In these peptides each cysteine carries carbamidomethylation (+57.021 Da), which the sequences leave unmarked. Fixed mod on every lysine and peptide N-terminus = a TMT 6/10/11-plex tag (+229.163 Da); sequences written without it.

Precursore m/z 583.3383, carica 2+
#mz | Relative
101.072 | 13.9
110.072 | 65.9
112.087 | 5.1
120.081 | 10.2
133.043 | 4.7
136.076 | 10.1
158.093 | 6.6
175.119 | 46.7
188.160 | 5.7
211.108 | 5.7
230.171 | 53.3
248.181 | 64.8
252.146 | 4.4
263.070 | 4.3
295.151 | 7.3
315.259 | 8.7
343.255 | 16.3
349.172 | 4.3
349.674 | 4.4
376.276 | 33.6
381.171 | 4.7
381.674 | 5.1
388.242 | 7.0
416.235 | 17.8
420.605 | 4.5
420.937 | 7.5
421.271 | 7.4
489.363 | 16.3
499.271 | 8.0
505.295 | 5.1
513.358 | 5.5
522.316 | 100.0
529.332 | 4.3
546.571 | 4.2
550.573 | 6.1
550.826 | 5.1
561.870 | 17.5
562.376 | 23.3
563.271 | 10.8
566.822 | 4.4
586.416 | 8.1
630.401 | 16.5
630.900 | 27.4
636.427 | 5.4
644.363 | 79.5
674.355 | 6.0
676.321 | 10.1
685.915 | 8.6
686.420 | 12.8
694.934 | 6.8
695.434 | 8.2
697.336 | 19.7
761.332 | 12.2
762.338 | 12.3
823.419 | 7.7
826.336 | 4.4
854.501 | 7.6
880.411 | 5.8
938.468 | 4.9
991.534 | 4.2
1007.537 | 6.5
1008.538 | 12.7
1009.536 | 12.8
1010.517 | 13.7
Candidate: IWDPIHR
Estimated probability: 0.90
PTMs: only the fixed ones
Formula: C52[13C]4H85N14[15N]O12
Protein's organism: Rattus norvegicus
Neutral mass: 1164.662 Da
Residues whose order the peaks leave open: P4-I5
Labelled peaks: {"y1": 175.12, "y4": 522.32, "y6": 823.42, "b1": 343.26, "b2": 529.33, "b3": 644.36, "b5": 854.50, "y1-NH3": 158.09, "y2-NH3": 295.15, "y4-NH3": 505.30, "a1": 315.26, "imm H": 110.07, "imm R-NH3": 112.09, "cleaved tag": 230.17}

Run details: The biological material was derived from Rattus norvegicus. Sample conditions: material: adenohypophysis; multiplexed conditions: negative control and GnRH (gonadorelin) treated. Cleavage enzyme: trypsin. Instrument used: Q Exactive HF. Fragmentation used: HCD.